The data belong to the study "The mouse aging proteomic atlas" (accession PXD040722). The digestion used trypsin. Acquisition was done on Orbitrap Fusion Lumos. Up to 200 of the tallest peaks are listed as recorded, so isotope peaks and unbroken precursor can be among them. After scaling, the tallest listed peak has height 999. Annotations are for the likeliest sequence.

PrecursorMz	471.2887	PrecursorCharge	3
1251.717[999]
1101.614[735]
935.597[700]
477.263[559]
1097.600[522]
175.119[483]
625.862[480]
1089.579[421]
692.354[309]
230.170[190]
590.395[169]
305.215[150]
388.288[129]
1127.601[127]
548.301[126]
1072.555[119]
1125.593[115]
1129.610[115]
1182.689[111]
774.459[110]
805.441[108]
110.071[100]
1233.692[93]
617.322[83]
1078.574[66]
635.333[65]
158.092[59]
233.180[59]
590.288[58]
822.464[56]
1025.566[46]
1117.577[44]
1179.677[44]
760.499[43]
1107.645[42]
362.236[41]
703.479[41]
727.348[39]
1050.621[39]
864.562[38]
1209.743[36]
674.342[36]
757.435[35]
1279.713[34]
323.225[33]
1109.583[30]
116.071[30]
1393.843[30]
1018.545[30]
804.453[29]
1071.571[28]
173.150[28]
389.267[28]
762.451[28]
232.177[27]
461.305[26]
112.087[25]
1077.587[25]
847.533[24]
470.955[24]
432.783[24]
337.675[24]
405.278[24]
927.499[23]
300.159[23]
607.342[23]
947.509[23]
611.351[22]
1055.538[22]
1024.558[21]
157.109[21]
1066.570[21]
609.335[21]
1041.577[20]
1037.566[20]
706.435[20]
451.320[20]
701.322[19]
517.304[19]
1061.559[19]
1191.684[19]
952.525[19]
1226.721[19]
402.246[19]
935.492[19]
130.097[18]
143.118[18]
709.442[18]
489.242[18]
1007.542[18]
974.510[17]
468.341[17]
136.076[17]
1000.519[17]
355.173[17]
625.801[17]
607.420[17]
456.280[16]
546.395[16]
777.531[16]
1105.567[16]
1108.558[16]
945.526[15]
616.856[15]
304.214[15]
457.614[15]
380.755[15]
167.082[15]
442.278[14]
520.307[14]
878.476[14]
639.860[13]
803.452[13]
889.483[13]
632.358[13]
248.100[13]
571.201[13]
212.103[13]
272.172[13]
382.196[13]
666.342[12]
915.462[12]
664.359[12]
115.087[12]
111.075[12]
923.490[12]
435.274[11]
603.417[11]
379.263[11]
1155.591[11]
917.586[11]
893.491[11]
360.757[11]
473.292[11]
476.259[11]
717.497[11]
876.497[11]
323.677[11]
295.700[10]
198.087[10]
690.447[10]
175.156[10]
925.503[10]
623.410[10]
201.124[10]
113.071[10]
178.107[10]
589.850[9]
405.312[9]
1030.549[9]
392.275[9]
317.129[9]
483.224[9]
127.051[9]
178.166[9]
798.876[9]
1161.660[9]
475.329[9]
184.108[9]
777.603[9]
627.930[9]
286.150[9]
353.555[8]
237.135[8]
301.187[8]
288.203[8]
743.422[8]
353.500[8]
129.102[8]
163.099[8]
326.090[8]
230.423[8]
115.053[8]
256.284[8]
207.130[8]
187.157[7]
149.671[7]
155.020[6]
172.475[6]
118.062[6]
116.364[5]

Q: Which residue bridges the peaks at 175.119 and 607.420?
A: The gap is 432.301, which matches lysine (K) with a TMTpro tag, residue mass 432.302.

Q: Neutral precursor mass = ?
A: Applying (m/z − 1.00728) × 3 yields 1410.844 Da.

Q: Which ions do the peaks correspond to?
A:
175.119 y1+
607.420 y2+
304.214 y2++
360.757 y3++
777.531 y4+
389.267 y4++
864.562 y5+
432.783 y5++
935.597 y6+
1050.621 y7+
362.236 b1+
477.263 b2+
548.301 b3+
635.333 b4+
692.354 b5+
805.441 b6+
157.109 y1-H2O+
158.092 y1-NH3+
590.395 y2-NH3+
295.700 y2-NH3++
703.479 y3-NH3+
760.499 y4-NH3+
380.755 y4-NH3++
847.533 y5-NH3+
917.586 y6-H2O+
517.304 y7-NH3++
617.322 b4-H2O+
674.342 b5-H2O+
520.307 a3+
607.342 a4+
664.359 a5+
706.435 parent++
603.417 internal GLK(tmtpro)
690.447 internal SGLK(tmtpro)
112.087 Imm-R-NH3
305.215 cleaved tag

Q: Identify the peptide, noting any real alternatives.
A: (tmtpro)-GDASGLK(tmtpro)R
Chance of being right: 99%

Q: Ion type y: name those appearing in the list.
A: y1, y2, y3, y4, y5, y6 and y7.

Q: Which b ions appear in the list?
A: b1, b2, b3, b4, b5 and b6.